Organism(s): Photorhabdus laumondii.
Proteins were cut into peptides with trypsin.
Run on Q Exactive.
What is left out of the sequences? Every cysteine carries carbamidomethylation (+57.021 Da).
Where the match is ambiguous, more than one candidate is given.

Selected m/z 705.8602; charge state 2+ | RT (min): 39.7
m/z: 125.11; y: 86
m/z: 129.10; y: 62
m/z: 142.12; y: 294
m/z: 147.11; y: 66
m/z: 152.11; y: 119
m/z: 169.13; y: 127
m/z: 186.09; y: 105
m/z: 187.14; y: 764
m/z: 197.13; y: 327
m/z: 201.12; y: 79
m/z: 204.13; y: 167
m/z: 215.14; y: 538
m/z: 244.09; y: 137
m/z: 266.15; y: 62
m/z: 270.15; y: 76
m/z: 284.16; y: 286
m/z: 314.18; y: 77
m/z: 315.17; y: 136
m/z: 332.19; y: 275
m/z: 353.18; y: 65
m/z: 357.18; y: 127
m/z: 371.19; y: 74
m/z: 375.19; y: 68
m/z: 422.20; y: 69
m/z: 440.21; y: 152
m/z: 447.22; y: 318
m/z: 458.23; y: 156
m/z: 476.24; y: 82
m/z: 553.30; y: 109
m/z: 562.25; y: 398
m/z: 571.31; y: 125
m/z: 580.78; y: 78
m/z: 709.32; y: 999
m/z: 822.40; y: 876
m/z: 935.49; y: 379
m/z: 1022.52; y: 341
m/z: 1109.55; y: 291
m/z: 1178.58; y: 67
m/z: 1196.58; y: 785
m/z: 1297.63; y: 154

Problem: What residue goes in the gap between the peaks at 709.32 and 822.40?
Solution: The spacing comes out at 113.08. That corresponds to leucine or isoleucine (L/I), residue mass 113.08.

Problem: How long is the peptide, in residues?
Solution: The peptide is 13 residues long.

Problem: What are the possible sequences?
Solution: LTSSSLLFDDQGK (99%)

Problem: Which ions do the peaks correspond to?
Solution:
709.32  y6+
822.40  y7+
1196.58  y11+
187.14  a2+
215.14  b2+
562.25  y5+
935.49  y8+
1022.52  y9+
197.13  b2-H2O+
447.22  y4+
1109.55  y10+
284.16  b3-H2O+
332.19  y3+
204.13  y2+
458.23  b5-H2O+
1297.63  y12+
244.09  DQ internal
315.17  y3-NH3+
571.31  b6-H2O+
186.09  QG internal
476.24  b5+
201.12  SL internal
314.18  y3-H2O+
371.19  b4-H2O+
375.19  SSSL internal
1178.58  y11-H2O+
147.11  y1+
129.10  y1-H2O+

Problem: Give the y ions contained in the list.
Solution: y1, y2, y3, y4, y5, y6, y7, y8, y9, y10, y11 and y12.

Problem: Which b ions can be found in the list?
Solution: b2 and b5.

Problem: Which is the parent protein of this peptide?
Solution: Carbon-nitrogen hydrolase family protein (GPY51_21835, A0A6L9JUK4), residues 96 to 108.